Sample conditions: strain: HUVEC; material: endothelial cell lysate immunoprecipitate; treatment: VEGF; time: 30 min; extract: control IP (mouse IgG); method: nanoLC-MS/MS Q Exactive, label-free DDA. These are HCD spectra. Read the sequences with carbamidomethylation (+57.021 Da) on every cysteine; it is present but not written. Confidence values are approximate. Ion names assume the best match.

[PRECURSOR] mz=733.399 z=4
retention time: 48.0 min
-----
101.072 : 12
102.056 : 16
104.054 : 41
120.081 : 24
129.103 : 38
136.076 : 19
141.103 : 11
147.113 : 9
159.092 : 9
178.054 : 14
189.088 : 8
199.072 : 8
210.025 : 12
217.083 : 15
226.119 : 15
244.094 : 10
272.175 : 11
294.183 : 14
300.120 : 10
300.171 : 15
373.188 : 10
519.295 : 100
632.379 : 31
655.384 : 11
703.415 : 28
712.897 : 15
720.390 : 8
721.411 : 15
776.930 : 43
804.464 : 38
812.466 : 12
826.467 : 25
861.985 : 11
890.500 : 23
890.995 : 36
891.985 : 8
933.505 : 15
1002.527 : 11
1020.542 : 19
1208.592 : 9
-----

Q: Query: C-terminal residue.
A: It is lysine (K).

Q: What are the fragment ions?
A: y1+ +K = 147.113, y2+ +F = 294.183, y5+ +PGA = 519.295, y6+ +L = 632.379, y7+ +A = 703.415, y8+ +T = 804.464, y9+ +E = 933.505, y10+ +S = 1020.542, y12+ +GM = 1208.592, b2+ +LW = 300.171, b11++ = 655.384, b12++ +D = 712.897, b13++ +Q = 776.930, b14++ +V = 826.467, b15++ +A = 861.985, b16++ +G = 890.500, y1-H2O+ = 129.103, y10-H2O+ = 1002.527, a2+ = 272.175, SE-CO internal = 189.088, SE-H2O internal = 199.072, SE internal = 217.083, PGA internal = 226.119, DQ internal = 244.094, PGAF internal = 373.188, Q immonium = 101.072, E immonium = 102.056, M immonium = 104.054, F immonium = 120.081, W immonium = 159.092, b16++ isotope = 890.995

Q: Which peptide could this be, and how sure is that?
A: LWKDVDRIIGLDQVAGMSETALPGAFK
Posterior probability: 99%
Other possibilities: n/a

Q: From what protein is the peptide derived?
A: Myosin-9 (MYH9, P35579), residues 611 to 637.

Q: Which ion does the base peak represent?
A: What appears at m/z 519.295 is y5+, namely the last 5 residues (PGAFK), charge 1+.

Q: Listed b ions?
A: b2, b11, b12, b13, b14, b15 and b16.